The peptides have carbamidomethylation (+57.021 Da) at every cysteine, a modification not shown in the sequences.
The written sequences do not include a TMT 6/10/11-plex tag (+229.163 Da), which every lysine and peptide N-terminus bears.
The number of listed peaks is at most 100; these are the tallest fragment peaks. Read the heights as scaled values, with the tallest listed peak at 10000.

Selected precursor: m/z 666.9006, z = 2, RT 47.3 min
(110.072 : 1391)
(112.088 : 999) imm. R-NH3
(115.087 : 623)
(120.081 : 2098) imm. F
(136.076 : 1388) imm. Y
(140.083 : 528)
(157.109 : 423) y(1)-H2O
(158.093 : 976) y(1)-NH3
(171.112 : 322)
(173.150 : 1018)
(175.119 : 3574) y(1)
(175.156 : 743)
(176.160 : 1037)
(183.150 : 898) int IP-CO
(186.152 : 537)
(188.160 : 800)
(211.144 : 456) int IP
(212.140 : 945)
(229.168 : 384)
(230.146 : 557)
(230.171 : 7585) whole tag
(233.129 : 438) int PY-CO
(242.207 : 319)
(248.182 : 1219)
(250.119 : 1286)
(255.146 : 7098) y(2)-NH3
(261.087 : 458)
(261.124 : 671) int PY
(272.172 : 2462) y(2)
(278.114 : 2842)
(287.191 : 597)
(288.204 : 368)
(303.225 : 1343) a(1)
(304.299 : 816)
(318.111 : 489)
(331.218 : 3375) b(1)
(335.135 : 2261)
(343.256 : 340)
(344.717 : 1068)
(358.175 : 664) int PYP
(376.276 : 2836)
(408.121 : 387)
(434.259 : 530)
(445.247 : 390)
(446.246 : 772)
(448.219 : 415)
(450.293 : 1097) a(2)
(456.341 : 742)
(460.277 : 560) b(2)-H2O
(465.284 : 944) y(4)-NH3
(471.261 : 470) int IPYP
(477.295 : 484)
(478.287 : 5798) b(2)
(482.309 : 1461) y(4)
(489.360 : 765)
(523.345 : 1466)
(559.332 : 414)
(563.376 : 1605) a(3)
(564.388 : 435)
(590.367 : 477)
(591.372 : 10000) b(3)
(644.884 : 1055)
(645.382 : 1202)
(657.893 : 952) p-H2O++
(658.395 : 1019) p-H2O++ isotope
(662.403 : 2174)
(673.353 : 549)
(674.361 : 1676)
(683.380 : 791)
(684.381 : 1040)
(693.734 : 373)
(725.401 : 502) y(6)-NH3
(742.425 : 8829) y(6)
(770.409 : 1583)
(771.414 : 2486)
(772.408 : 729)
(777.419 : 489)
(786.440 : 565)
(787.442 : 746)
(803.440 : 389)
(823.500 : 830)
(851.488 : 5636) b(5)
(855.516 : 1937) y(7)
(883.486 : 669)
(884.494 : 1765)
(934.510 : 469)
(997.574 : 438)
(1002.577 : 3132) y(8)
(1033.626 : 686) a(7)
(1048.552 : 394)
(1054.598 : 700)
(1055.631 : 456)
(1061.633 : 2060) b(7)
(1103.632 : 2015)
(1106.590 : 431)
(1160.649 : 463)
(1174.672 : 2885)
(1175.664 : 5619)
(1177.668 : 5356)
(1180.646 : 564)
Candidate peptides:
1. TFIPYPLPR, probability 0.99
Mods: only the fixed ones
Molecular formula: C63[13C]4H102N13[15N]O14
Precursor error: +4.6 ppm
Explained intensity: 54%
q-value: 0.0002
Protein match: NADH dehydrogenase [ubiquinone] 1 alpha subcomplex subunit 9, mitochondrial (Ndufa9, Q5BK63)
Taxon: Rattus norvegicus
Stretches of unproven order: P4-Y5, P6-L7

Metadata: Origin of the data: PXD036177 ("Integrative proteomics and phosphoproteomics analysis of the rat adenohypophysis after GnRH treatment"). Taxonomy: Rattus norvegicus. Sample details: material: adenohypophysis; multiplexed conditions: negative control and GnRH (gonadorelin) treated. The peptides result from digestion with trypsin. MS instrument: Q Exactive HF | fragmentation: HCD.